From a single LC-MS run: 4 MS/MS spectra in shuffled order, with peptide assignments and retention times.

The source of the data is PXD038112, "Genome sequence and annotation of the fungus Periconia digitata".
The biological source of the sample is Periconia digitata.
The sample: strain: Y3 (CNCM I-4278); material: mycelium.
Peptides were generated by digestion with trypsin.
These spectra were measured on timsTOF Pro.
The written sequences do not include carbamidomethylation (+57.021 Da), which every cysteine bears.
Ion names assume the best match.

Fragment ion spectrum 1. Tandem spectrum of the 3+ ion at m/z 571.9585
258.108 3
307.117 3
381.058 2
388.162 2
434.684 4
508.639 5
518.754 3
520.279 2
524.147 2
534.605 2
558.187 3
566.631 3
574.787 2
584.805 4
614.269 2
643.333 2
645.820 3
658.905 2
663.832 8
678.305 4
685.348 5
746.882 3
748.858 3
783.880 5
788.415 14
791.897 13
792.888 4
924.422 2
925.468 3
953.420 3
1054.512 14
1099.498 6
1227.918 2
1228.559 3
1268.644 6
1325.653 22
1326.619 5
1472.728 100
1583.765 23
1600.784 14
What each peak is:
  788.415 y7
  925.468 y8 +H
  1054.512 y9 +E
  1268.644 y11 +TI
  1325.653 y12 +G
  1472.728 y13 +F
  1600.784 y14 +Q
  518.754 y9-H2O(2+)
  1583.765 y14-NH3
  791.897 y14-H2O(2+)
  643.333 b6-NH3
  258.108 int EQ
Proposed sequence: IQFGTIEHGEVEQVK - 0.99
RT (min): 22.6

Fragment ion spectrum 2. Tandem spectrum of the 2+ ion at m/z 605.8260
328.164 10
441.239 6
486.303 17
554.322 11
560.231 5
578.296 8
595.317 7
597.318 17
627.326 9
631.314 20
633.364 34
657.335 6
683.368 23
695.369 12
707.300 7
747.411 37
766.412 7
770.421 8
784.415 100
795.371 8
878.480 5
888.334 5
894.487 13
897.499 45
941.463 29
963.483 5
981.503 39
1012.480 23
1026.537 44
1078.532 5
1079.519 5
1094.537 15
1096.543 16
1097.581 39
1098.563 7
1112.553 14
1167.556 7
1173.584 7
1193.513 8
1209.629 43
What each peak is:
  328.164 y3 +HTA
  441.239 y4 +I
  554.322 y5 +L
  683.368 y6 +E
  784.415 y7 +T
  897.499 y8 +I
  1026.537 y9 +E
  1097.581 y10 +A
  657.335 b6
  770.421 b7 +L
  766.412 y7-H2O
  597.318 precursor-NH3(2+)
Proposed sequence: LAEITELIHTA - 0.99
RT (min): 33.7

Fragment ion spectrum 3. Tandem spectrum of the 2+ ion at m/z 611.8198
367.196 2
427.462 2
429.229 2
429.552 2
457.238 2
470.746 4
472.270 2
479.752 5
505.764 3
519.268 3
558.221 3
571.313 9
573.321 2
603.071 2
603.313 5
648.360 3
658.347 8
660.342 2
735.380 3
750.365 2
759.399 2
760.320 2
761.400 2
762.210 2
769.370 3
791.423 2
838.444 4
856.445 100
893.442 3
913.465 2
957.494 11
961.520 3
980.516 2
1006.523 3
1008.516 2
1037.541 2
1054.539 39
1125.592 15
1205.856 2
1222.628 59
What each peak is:
  571.313 y5
  658.347 y6 +S
  759.399 y7 +T
  856.445 y8 +P
  957.494 y9 +T
  1054.539 y10 +P
  1125.592 y11 +A
  367.196 b4
  457.238 y4-NH3
  838.444 y8-H2O
  470.746 y9-NH3(2+)
  1037.541 y10-NH3
  519.268 y10-NH3(2+)
  603.313 precursor-NH3(2+)
  1222.628 precursor
Proposed sequence: PAPTPTSPDAIR - 0.99
RT (min): 15.3

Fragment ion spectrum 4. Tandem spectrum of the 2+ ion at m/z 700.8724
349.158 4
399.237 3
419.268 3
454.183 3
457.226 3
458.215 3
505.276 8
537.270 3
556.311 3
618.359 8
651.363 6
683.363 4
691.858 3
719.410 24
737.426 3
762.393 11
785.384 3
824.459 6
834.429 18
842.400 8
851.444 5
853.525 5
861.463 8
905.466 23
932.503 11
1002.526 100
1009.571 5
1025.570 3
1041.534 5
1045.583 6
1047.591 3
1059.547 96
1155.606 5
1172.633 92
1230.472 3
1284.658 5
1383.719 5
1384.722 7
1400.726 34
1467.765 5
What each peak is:
  505.276 y5
  618.359 y6 +L
  719.410 y7 +T
  834.429 y8 +D
  905.466 y9 +A
  1002.526 y10 +P
  1059.547 y11 +G
  1172.633 y12 +I
  1041.534 y11-H2O
  1155.606 y12-NH3
  1284.658 y13-NH3
  691.858 precursor-H2O(2+)
Proposed sequence: VEIGPADTLGVMAK - 0.99
RT (min): 31.1